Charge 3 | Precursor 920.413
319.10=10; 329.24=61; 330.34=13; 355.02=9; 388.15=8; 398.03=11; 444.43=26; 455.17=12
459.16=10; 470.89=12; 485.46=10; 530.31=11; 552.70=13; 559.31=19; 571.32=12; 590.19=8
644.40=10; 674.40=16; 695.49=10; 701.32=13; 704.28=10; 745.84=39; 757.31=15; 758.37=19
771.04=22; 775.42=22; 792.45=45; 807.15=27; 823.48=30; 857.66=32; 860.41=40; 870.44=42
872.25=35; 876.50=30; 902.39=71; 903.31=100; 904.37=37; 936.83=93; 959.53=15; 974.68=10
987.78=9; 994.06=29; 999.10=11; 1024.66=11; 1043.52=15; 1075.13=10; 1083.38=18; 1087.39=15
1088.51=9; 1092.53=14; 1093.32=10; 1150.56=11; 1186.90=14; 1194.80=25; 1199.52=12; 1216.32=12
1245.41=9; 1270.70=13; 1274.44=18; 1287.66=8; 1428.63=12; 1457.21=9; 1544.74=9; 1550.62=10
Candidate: EDKSEAIDGNGEIKGENIDADN[+0.9840]DGPR - 95%
Modifications: deamidation on N22
Backbone bonds with an ion: 10 of 25
Protein: Transcription regulatory protein SNF2 (SNF2, P22082)
Residues: 1392-1417
Taxon: Saccharomyces cerevisiae
Neutral mass: 2758.217 Da
Stretches of unproven order: E1-S4, E5-I7, G9-N10, G11-I13, K14-E16, N17-I18, D19-A20, N22-D23, G24-R26
Fragment annotation:
- y3, 329.24
- b10 2+, 530.31
- y5, 559.31
- b5-H2O, 571.32
- y6, 674.40
- y13 2+, 701.32
- y8, 860.41
- b8-H2O, 870.44
- y18 2+, 936.83
- y19 2+, 994.06
- b19-H2O 2+, 999.10
- b20 2+, 1043.52
- y10, 1087.39
- y10 M+1, 1088.51
- y22 2+, 1150.56
- y11-NH3, 1199.52
- b23 2+, 1216.32

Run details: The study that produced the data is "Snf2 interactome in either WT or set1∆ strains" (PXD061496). The analysed material came from Saccharomyces cerevisiae. Peptides were generated by digestion with trypsin. Instrument = Orbitrap Fusion. Fragment m/z values are accurate only to about 0.5.